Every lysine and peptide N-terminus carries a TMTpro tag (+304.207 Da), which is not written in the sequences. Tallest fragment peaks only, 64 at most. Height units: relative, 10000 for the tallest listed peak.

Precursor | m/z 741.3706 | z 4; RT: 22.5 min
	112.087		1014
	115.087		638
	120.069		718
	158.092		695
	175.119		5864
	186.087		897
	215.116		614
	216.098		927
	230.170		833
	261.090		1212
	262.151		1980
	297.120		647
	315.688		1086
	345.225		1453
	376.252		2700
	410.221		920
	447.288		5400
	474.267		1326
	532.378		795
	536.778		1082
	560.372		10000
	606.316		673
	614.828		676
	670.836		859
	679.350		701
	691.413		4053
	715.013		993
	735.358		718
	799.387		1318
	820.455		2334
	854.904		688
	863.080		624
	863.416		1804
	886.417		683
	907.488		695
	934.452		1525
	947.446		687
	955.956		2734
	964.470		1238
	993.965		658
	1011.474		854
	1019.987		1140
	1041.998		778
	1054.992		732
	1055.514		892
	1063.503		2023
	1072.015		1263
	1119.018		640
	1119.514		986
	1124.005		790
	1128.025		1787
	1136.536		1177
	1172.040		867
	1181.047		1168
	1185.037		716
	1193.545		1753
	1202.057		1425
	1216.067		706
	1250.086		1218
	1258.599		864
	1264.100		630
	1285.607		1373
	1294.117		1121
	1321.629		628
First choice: AALMESQGQQQEERGQQEREVAR (confident)
PTMs: only the fixed ones | Elemental formula: C113[13C]7H201N39[15N]2O44S | Calculated mass: 2961.4647 Da | Bond coverage: 14 of 22 | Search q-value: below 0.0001 | Precursor neutral mass: 2961.453 Da | Residues the ladder does not order: G8-E12, G15-E18, V21-A22
Annotated peaks: 560.37 b3, 175.12 y1, 447.29 b2, 691.41 b4, 955.96 y16-NH3++, 376.25 b1, 820.46 b5, 1063.50 y18-NH3++, 863.42 y14-NH3++, 1128.03 y19-NH3++, 1193.55 y20-NH3++, 345.23 y3, 1202.06 y20++, 1285.61 y22-NH3++, 474.27 y4, 799.39 y13-NH3++, 1072.02 y18++, 964.47 y16++, 1250.09 y21-NH3++, 261.09 int(ME), 1136.54 y19++, 1019.99 y17-NH3++, 1294.12 y22++, 315.69 y5++, 536.78 y9++, 112.09 Imm-R-NH3, 715.01 y18+++, 216.10 int(SQ), 410.22 y10+++, 186.09 int(QG), 1055.51 y9-NH3, 1258.60 y21++, 670.84 y11-NH3++, 532.38 a3, 735.36 y12-NH3++, 679.35 y11++, 907.49 b6, 158.09 y1-NH3, 614.83 y10++, 606.32 y10-NH3++, 863.08 y22+++

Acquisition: The sample was obtained from Homo sapiens. Experimental condition: strain: LNCaP; material: nuclear lysate. Cleavage enzyme: trypsin. The measurements used Orbitrap Exploris 480 as the mass spectrometer and HCD for fragmentation.